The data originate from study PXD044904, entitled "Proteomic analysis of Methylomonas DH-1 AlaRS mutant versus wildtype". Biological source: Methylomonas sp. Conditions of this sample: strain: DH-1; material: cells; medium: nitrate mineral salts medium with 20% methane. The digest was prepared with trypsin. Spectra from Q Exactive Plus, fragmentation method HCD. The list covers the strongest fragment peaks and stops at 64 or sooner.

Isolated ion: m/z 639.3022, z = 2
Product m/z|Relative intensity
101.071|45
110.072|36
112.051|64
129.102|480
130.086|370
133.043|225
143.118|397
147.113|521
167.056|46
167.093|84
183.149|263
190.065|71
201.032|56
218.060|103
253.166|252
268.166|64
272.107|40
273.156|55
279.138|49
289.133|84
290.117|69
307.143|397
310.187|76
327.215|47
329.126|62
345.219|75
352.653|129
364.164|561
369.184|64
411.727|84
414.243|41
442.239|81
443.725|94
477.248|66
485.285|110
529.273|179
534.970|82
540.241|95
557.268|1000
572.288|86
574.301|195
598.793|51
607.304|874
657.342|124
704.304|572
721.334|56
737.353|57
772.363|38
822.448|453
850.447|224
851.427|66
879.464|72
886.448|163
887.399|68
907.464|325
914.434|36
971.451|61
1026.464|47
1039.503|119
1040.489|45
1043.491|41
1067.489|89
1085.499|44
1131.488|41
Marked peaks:
- 147.113: y1 +K
- 307.143: y2 +C[Carbamidomethyl]
- 364.164: y3 +G
- 477.248: y4 +I
- 574.301: y5 +P
- 721.334: y6 +M[Oxidation]
- 327.215: b2 +[Carbamidomethyl]-IR
- 442.239: b3 +D
- 557.268: b4 +D
- 704.304: b5 +M[Oxidation]
- 352.653: b5++
- 914.434: b7 +PI
- 971.451: b8 +G
- 1131.488: b9 +C[Carbamidomethyl]
- 129.102: y1-H2O
- 130.086: y1-NH3
- 289.133: y2-H2O
- 290.117: y2-NH3
- 279.138: y5-NH3++
- 657.342: y6-CH4SO
- 772.363: y7-CH4SO
- 1043.491: y9-CH4SO
- 310.187: b2-NH3
- 540.241: b4-NH3
- 737.353: b6-CH4SO
- 907.464: b8-CH4SO
- 1067.489: b9-CH4SO
- 143.118: a1
- 414.243: a3
- 529.273: a4
- 886.448: a7
- 607.304: prec-CH4SO++
- 190.065: internal-GC[Carbamidomethyl]-CO
- 218.060: internal-GC[Carbamidomethyl]
- 268.166: internal-PIG
- 133.043: immonium C(cam)
Shortlist:
  [Carbamidomethyl]-IRDDM[Oxidation]PIGC[Carbamidomethyl]K: 0.75
  anything else: 0.25